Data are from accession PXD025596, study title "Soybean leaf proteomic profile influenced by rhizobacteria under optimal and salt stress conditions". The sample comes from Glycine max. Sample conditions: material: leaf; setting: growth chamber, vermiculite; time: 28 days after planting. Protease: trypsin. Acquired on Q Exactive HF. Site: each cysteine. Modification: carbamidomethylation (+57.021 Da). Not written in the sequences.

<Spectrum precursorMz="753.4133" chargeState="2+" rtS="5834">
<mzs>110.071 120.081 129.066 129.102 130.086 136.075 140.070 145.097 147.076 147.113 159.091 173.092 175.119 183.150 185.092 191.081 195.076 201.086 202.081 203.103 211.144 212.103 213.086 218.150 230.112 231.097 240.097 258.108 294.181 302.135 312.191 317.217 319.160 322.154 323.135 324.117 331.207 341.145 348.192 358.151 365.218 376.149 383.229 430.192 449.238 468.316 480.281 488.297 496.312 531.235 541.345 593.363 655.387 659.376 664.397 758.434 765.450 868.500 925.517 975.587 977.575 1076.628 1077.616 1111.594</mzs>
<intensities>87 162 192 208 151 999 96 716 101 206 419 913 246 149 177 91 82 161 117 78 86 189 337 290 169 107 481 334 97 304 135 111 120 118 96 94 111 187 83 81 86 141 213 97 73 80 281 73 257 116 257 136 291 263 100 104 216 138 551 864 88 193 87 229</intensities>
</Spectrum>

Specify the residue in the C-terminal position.
Lysine (K)

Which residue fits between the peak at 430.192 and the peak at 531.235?
The spacing comes out at 101.043. That corresponds to threonine (T), residue mass 101.048.

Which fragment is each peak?
147.113: y1 +K | 218.150: y2 +A | 317.217: y3 +V | 480.281: y4 +Y | 593.363: y5 +L | 664.397: y6 +A | 765.450: y7 +T | 383.229: y7^2+ | 975.587: y9 +PL | 488.297: y9^2+ | 1076.628: y10 +T | 173.092: b2 +TA | 302.135: b3 +E | 430.192: b4 +Q | 531.235: b5 +T | 129.102: y1-H2O | 130.086: y1-NH3 | 145.097: a2 | 183.150: PL-CO internal | 201.086: AE internal | 211.144: PL internal | 212.103: QT-H2O internal | 230.112: QT internal | 240.097: EQ-H2O internal | 258.108: EQ internal | 294.181: TPL-H2O internal | 312.191: TPL internal | 348.192: ALY internal | 449.238: TALY internal | 496.312: PLTAL internal | 659.376: PLTALY internal | 136.075: immonium Y

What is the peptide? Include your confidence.
TAEQTPLTALYVAK - 99%

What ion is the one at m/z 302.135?
m/z 302.135 is identified as b3, representing the first 3 residues (TAE), charge 1+.

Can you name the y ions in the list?
y1, y2, y3, y4, y5, y6, y7, y9 and y10.